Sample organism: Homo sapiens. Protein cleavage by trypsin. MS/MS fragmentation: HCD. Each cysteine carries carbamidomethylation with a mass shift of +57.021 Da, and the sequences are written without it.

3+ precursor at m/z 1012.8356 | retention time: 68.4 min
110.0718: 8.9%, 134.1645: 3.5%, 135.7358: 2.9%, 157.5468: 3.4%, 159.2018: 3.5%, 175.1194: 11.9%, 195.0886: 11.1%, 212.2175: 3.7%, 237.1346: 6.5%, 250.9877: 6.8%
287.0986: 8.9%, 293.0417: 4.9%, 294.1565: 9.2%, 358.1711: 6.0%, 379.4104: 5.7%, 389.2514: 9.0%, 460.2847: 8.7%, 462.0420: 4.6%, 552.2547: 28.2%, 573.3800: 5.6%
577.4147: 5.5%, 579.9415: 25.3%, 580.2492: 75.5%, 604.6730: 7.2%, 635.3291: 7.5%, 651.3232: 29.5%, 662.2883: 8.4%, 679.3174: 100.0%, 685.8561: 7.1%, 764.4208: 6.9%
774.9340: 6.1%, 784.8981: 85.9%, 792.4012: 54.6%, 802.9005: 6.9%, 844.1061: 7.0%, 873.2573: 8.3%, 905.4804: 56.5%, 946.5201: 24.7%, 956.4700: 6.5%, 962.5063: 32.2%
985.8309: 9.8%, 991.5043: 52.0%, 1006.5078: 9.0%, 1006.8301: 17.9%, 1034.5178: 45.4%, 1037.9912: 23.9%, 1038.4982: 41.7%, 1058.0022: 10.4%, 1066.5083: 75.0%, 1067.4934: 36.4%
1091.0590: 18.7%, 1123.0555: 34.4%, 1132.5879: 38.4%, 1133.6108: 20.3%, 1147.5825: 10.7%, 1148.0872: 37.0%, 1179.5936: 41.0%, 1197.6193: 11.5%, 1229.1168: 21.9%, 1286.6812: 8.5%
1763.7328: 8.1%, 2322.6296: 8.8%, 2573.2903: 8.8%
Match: GDNVGHVIIGPSASGM(ox)GTTHWNQMLATLR - near certain, 99%
Chemical formula: C129H206N40O41S2
Theoretical neutral mass: 3035.4706 Da
Mass error: +4.7 ppm
Matched intensity: 66%
Cleavages seen: 14 of 28
Source protein: Synaptotagmin-12 (SYT12, Q8IV01)
Location: 381-409
Measured neutral mass: 3035.485 Da
Order not shown by the fragments: G1-N3, V4-H6, P11-T18, N22-M24, T27-L28
Matched peaks: y1 (175.1194), y3 (389.2514), y4 (460.2847), y5 (573.3800), y8 (946.5201), y9 (1132.5879), y10++ (635.3291), y11++ (685.8561), y19++ (1037.9912), y20++ (1066.5083), y21++ (1123.0555), y22++ (1179.5936), y23++ (1229.1168), b3 (287.0986), b6 (580.2492), b7 (679.3174), b8 (792.4012), b9 (905.4804), b10 (962.5063), y20-NH3++ (1058.0022), b7-NH3 (662.2883), a6 (552.2547), a7 (651.3232), precursor-CH4SO+++ (991.5043), precursor-H2O+++ (1006.8301), internal GH (195.0886), internal HV (237.1346), internal VGH (294.1565), immonium H (110.0718), y19++ iso1 (1038.4982)